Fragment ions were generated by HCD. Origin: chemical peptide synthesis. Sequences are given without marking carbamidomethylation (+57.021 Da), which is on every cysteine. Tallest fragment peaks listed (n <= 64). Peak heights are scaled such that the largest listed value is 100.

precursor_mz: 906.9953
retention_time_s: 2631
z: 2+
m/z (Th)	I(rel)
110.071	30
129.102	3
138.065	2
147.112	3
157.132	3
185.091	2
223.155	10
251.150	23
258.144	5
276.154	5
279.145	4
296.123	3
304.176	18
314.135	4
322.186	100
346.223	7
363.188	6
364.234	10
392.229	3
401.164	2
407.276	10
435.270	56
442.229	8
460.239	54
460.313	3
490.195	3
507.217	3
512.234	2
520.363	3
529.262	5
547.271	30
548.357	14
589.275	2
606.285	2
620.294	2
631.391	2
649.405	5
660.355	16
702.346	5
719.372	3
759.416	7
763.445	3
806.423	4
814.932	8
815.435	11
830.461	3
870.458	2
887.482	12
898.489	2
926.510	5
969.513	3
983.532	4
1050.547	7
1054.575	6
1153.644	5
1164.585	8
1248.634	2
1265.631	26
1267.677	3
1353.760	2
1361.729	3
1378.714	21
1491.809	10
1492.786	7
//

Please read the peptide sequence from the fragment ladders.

Since the precursor at m/z 906.9953 has charge 2+, its neutral mass is 1811.976 Da.

y ions: C-terminus first, starting mass water plus a proton (19.018):
y1 147.112: +128.094 = K
y2 276.154: +129.042 = E
y3 363.188: +87.034 = S
y4 460.239: +97.051 = P
y5 547.271: +87.032 = S
y6 660.355: +113.084 = L/I
y7 759.416: +99.061 = V
y8 830.461: +71.045 = A
y9 887.482: +57.021 = G
y10 1050.547: +163.065 = Y
y11 1164.585: +114.038 = N
y12 1265.631: +101.046 = T
y13 1378.714: +113.083 = L/I
y14 1491.809: +113.095 = L/I
The whole peptide (MH+) lies 321.17 above the last y ion, matching an open gap

b series, reading in from the N-terminus, initial value a proton (1.007):
b(n) 322.186: +321.179 = an open gap
b(n) 435.270: +113.084 = L/I
b(n) 548.357: +113.087 = L/I
b(n) 649.405: +101.048 = T
b(n) 763.445: +114.040 = N
b(n) 926.510: +163.065 = Y
b(n) 983.532: +57.022 = G
b(n) 1054.575: +71.043 = A
b(n) 1153.644: +99.069 = V
b(n) 1353.760: +200.116 = a gap that fits L/I + S, or T + V (order open)

These steps get as far as <321.179>LLTNYGAVLSPSEK, leaving the gaps open. L = Leu or Ile.

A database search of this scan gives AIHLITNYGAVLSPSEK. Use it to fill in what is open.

- AIH: calculated 321.180, observed 321.179
The peptide's calculated mass is 1811.978 Da.

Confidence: 0.99
What each peak is: 147.112 -> y(1) | 276.154 -> y(2) | 363.188 -> y(3) | 460.239 -> y(4) | 547.271 -> y(5) | 660.355 -> y(6) | 759.416 -> y(7) | 830.461 -> y(8) | 887.482 -> y(9) | 1050.547 -> y(10) | 1164.585 -> y(11) | 1265.631 -> y(12) | 1378.714 -> y(13) | 1491.809 -> y(14) | 814.932 -> y(15)^2 | 322.186 -> b(3) | 435.270 -> b(4) | 548.357 -> b(5) | 649.405 -> b(6) | 763.445 -> b(7) | 926.510 -> b(8) | 983.532 -> b(9) | 1054.575 -> b(10) | 1153.644 -> b(11) | 1353.760 -> b(13) | 129.102 -> y(1)-18 | 258.144 -> y(2)-18 | 442.229 -> y(4)-18 | 529.262 -> y(5)-18 | 870.458 -> y(9)-17 | 806.423 -> y(15)-17^2 | 304.176 -> b(3)-18 | 631.391 -> b(6)-18 | 157.132 -> a(2) | 407.276 -> a(4) | 520.363 -> a(5) | 898.489 -> prec-17^2 | 185.091 -> int. SP | 223.155 -> int. IH-28 | 251.150 -> int. IH | 296.123 -> int. PSE-18 | 314.135 -> int. PSE | 364.234 -> int. IHL | 401.164 -> int. SPSE | 110.071 -> H immonium | 815.435 -> y(15)^2 iso1